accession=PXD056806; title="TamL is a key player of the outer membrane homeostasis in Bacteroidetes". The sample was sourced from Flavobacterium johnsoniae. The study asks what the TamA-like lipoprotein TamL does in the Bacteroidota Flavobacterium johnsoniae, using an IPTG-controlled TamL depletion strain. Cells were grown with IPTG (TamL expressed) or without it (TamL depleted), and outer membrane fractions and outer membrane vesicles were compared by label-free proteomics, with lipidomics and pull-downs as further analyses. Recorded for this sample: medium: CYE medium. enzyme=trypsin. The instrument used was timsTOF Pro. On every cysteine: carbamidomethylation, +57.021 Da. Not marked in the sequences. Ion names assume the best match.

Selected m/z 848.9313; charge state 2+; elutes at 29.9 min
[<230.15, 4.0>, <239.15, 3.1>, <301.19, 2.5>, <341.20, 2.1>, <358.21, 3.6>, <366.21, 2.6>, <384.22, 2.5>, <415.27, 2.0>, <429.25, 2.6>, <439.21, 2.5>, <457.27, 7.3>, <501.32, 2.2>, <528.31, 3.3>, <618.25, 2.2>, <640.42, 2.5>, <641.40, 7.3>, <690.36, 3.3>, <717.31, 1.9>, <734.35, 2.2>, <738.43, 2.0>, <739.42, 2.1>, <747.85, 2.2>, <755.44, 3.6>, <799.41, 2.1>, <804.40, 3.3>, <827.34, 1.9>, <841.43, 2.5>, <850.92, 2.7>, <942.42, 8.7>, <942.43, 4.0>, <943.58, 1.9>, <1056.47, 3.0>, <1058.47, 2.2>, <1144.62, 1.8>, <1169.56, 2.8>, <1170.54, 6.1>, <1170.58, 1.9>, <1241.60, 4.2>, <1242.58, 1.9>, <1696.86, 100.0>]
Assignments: 230.15 = b2 | 358.21 = b3 | 457.27 = b4 | 528.31 = b5 | 641.40 = b6 | 717.31 = y5 | 734.35 = y12(2+) | 738.43 = b7-17 | 755.44 = b7 | 827.34 = y6-18 | 942.42 = y7 | 1056.47 = y8 | 1169.56 = y9 | 1241.60 = b11-17 | 1696.86 = precursor
Likeliest peptide: TKQVALNPQYDYEK 99%
PTMs: none
Calculated monoisotopic mass: 1695.8468 Da
Precursor error: +0.7 ppm
Species: Flavobacterium johnsoniae